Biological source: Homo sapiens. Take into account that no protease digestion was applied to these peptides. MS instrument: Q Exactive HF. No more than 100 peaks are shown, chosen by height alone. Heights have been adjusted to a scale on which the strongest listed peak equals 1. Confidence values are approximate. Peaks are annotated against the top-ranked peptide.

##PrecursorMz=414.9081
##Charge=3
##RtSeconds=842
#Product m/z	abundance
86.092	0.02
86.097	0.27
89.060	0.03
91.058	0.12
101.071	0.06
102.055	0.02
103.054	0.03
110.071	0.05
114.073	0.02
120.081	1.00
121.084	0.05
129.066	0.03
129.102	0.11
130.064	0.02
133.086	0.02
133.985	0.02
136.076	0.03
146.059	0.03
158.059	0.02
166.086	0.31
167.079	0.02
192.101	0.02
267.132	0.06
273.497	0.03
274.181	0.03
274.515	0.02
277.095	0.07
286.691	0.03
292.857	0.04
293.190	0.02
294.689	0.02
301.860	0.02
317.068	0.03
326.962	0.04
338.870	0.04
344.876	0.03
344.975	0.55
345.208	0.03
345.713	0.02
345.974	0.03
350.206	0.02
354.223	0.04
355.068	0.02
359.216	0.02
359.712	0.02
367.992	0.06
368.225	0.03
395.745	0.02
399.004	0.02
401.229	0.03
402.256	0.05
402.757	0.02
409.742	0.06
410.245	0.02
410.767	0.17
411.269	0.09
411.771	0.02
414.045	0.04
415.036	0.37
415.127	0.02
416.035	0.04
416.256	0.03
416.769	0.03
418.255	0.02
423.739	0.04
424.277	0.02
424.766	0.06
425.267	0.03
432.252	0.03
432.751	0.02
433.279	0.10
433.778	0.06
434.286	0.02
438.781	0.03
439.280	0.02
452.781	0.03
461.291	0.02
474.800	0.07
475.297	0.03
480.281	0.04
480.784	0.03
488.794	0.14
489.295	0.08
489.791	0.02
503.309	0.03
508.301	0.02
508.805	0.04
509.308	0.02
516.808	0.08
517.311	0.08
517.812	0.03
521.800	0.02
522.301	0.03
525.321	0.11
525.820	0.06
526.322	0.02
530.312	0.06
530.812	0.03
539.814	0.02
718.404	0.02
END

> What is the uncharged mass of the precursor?
1241.702 Da, from (m/z − 1.00728) × 3.

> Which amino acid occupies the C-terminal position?
That is phenylalanine (F).

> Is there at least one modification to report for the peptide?
Negative.

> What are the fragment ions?
166.09: y1 +F, 267.13: y2 +T, 294.69: b4 2+, 368.23: b5 2+ +F, 424.77: b6 2+ +I, 488.79: b7 2+ +Q, 539.81: y8-NH3 2+, 718.40: b5-NH3, 359.22: b5-H2O 2+, 359.71: b5-NH3 2+, 480.28: b7-NH3 2+, 530.31: b8-H2O 2+, 517.31: int KFIQ, 86.10: imm L/I, 101.07: imm Q, 120.08: imm F, 121.08: imm F iso1, 425.27: b6 2+ iso1, 480.78: b7-NH3 2+ iso1, 489.30: b7 2+ iso1, 530.81: b8-H2O 2+ iso1

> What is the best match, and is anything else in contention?
FRRKFIQTF (99%)